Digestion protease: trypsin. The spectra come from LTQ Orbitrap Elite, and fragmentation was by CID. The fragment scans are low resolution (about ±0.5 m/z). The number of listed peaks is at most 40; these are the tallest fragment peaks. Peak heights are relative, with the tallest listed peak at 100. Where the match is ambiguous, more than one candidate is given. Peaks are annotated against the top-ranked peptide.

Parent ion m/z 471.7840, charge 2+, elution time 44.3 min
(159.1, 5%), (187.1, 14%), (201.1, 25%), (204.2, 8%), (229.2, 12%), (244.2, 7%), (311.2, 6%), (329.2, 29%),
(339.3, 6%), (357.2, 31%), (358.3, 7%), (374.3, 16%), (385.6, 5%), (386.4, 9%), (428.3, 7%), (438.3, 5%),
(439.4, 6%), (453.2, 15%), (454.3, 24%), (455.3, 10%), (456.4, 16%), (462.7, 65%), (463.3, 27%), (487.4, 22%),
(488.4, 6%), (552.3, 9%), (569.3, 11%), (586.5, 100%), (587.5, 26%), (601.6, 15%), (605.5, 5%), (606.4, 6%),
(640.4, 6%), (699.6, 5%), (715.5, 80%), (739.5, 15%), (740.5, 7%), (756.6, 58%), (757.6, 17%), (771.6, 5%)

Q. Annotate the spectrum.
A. 204.2 [y2], 374.3 [y4], 487.4 [y5], 586.5 [y6], 699.6 [y7], 756.6 [y8], 187.1 [b2], 357.2 [b4], 456.4 [b5], 569.3 [b6], 640.4 [b7], 739.5 [b8], 339.3 [b4-H2O], 438.3 [b5-H2O], 159.1 [a2], 329.2 [a4], 428.3 [a5], 462.7 [parent-H2O++], 358.3 [b4 isotope], 488.4 [y5 isotope], 587.5 [y6 isotope], 740.5 [b8 isotope], 757.6 [y8 isotope]

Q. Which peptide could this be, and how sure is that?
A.
- GEGIVLAVGK - 0.99

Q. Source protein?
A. Magnesium-transporting ATPase, P-type 1 (mgtA_2, A0AAX3GZ22), residues 224 to 233; it is shared, with other genes numbering 2.